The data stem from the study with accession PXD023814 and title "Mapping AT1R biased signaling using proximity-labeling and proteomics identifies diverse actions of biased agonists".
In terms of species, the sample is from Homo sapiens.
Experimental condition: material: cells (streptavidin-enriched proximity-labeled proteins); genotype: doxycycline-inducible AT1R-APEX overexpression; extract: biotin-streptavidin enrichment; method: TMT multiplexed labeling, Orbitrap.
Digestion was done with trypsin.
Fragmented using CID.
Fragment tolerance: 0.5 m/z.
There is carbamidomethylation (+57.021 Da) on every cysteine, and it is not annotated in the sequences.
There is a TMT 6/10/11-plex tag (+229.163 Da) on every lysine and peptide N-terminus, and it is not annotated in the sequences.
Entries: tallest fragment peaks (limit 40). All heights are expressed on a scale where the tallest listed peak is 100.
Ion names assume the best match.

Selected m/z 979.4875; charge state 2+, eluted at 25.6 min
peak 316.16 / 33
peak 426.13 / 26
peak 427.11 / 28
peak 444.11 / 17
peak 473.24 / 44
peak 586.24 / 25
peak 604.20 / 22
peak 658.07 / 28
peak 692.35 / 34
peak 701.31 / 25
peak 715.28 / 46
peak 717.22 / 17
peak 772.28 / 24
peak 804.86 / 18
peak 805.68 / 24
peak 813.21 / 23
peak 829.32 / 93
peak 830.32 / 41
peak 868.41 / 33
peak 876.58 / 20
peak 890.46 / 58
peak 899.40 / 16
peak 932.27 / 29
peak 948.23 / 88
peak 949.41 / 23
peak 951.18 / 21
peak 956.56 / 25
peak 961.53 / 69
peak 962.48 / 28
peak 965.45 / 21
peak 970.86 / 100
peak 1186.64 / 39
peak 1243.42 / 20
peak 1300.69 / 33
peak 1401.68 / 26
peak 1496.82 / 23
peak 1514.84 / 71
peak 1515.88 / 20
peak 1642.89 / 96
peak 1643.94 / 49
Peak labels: 316.16 -> a1 or y2, 426.13 -> y3-18, 427.11 -> y3-17, 444.11 -> y3, 473.24 -> b2, 586.24 -> b3, 715.28 -> b4, 772.28 -> y6, 829.32 -> b5, 830.32 -> b5 isotope, 868.41 -> y7-17, 890.46 -> b13^2+, 965.45 -> y8-17, 970.86 -> parent-18^2+, 1186.64 -> b8, 1243.42 -> y10, 1300.69 -> b9, 1401.68 -> b10, 1496.82 -> b11-18, 1514.84 -> b11, 1515.88 -> b11 isotope, 1642.89 -> b12, 1643.94 -> b12 isotope
Peptide call: NELENFPLNTIQHC
Posterior probability: 99%
Chemical formula: C82[13C]4H133N22[15N]O27S
Theoretical neutral mass: 1956.9567 Da
Mass error: +1.9 ppm
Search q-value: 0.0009
Species: Homo sapiens
Measured neutral mass: 1956.960 Da